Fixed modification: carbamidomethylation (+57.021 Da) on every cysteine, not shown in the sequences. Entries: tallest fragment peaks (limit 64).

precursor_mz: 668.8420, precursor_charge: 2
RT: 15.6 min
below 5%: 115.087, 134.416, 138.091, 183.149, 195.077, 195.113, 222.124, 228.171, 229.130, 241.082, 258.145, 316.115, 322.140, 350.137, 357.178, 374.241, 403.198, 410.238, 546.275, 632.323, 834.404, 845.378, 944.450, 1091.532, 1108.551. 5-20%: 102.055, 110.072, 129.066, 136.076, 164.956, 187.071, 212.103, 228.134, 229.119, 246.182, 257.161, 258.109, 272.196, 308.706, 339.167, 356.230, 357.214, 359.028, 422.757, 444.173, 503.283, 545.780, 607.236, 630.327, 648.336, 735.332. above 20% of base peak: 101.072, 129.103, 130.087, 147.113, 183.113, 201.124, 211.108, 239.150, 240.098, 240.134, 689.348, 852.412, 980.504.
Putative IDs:
#1 EVQKYGEEQVK - 99%
Elemental formula: C58H93N15O21
Error: +1.8 ppm
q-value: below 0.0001
Identified fragments: 147.113 y1, 246.182 y2, 374.241 y3, 503.283 y4, 632.323 y5, 689.348 y6, 852.412 y7, 980.504 y8, 229.119 b2, 357.178 b3, 648.336 b5, 834.404 b7, 129.103 y1-H2O, 130.087 y1-NH3, 228.171 y2-H2O, 356.230 y3-H2O, 357.214 y3-NH3, 1091.532 y9-NH3, 545.780 y9-H2O^2+, 546.275 y9-NH3^2+, 211.108 b2-H2O, 339.167 b3-H2O, 630.327 b5-H2O, 102.055 a1, 201.124 a2, 187.071 internal GE, 228.134 internal VQ, 240.098 internal EQ-H2O, 257.161 internal QK, 258.109 internal EQ, 316.115 internal GEE, 350.137 internal YGE, 444.173 internal GEEQ, 101.072 imm. Q, 136.076 imm. Y

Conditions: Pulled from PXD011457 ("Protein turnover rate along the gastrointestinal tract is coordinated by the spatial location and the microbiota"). The sample comes from Mus musculus. Sample conditions: fraction: SAX fraction pH 11. Peptides were generated by digestion with trypsin. Precursor fragmentation: HCD.